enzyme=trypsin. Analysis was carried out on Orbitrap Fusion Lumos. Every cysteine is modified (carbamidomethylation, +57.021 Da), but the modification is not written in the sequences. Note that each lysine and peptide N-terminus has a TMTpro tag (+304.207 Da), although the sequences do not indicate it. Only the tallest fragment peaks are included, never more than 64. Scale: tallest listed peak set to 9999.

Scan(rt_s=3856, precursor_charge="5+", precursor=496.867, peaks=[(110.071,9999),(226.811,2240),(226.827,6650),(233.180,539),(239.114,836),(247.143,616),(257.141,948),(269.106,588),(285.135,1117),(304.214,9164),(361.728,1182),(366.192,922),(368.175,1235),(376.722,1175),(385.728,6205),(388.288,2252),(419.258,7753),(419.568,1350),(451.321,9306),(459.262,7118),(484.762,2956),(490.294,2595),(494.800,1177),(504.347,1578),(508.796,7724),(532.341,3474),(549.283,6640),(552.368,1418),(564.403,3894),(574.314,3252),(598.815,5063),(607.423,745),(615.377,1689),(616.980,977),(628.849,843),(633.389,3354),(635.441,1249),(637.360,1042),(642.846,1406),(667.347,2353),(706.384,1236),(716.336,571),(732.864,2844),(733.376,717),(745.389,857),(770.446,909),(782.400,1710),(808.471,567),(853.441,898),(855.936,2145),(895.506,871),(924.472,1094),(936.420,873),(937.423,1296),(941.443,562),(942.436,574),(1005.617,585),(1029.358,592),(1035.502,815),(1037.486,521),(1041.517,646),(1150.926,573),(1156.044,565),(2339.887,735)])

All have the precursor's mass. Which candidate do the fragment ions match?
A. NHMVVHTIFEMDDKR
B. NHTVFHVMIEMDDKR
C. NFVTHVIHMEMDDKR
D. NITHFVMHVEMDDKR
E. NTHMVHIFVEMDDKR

D, which is NITHFVMHVEMDDKR. b and y ions matched in the spectrum: 6 for A, 6 for B, 6 for C, 20 for D and 8 for E.

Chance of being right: 99%
Matched peaks: 110.071 = imm H, 239.114 = int(TH), 247.143 = int(FV), 257.141 = int(HF-CO), 269.106 = int(MH), 285.135 = int(HF), 304.214 = y2++, 361.728 = y3++, 368.175 = int(VMH), 376.722 = b4-H2O++, 385.728 = b4++, 419.258 = b1, 459.262 = b5++, 484.762 = y5++, 504.347 = a2, 508.796 = b6++, 532.341 = b2, 549.283 = y6++, 574.314 = b7++, 598.815 = y7++, 607.423 = y2, 615.377 = b3-H2O, 633.389 = b3, 642.846 = b8++, 667.347 = y8++, 732.864 = y9++, 770.446 = b4, 782.400 = y10++, 855.936 = y11++, 924.472 = y12++